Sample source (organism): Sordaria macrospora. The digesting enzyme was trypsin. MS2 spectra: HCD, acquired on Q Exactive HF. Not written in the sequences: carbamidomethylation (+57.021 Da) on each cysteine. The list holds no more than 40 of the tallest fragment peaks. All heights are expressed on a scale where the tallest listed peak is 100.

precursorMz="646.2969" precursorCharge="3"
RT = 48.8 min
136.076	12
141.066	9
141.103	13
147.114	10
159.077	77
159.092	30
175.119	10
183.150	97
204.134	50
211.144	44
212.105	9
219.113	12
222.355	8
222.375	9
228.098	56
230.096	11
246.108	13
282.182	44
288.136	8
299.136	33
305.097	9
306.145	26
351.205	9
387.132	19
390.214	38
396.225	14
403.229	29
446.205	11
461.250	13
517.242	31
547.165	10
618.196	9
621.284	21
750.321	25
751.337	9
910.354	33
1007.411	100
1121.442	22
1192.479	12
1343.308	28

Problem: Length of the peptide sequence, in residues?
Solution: Its length is 18 residues.

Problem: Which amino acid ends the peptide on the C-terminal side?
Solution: K, lysine.

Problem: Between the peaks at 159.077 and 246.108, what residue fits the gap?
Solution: With a residue mass of 87.032, serine (S) matches the gap of 87.031.

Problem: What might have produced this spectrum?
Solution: SASAFAPIANPCECAWGK
Confidence: confident

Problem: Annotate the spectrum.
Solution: y1 = 147.114, y2 = 204.134, y3 = 390.214, y4 = 461.250, y5 = 621.284, y6 = 750.321, y7 = 910.354, y8 = 1007.411, y9 = 1121.442, y10 = 1192.479, b2 = 159.077, b3 = 246.108, b2-H2O = 141.066, b3-H2O = 228.098, b4-H2O = 299.136, b5-H2O = 446.205, b6-H2O = 517.242, int PI-CO = 183.150, int PI = 211.144, int NP = 212.105, int AF = 219.113, int API = 282.182, int SAF-H2O = 288.136, int SAF = 306.145, int PCE = 387.132, int PIAN = 396.225, int PCEC = 547.165, Imm-W = 159.092

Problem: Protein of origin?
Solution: S-formylglutathione hydrolase (SMACR_02251, A0A8S8ZJR2), residues 276 to 293.